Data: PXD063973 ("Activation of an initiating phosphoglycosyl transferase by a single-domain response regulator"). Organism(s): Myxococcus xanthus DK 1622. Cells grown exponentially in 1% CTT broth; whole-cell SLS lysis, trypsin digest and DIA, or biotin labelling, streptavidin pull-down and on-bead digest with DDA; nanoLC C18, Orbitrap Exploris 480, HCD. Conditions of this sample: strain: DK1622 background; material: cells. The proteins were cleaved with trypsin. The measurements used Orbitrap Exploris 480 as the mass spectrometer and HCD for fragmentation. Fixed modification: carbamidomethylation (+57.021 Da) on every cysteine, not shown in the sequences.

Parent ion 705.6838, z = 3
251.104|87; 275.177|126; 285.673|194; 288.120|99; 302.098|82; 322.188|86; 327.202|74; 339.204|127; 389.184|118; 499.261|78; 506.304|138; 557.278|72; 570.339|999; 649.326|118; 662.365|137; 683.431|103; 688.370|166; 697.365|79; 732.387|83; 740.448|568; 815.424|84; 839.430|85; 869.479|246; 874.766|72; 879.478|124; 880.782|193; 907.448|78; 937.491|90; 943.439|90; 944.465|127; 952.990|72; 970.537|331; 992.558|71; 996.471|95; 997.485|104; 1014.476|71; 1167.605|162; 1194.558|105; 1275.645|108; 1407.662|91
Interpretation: AATLADADVDAMTEGLPQGLR (strong, 90%)
Modifications: none
Formula: C88H147N25O33S
Calculated monoisotopic mass: 2114.0314 Da
Intensity explained: 51%
Cleavages seen: 7 of 20
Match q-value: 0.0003
Protein match: non-specific serine/threonine protein kinase (MXAN_4841, Q1D2X1)
Protein positions: 309-329
Organism: Myxococcus xanthus
Precursor neutral mass: 2114.030 Da
Fragment matches:
285.67	y5(2+)
288.12	internal TEG
302.10	internal DAD
339.20	b4-H2O
570.34	y5
683.43	y6
740.45	y7
869.48	y8
943.44	b10
970.54	y9
996.47	b11-H2O
1014.48	b11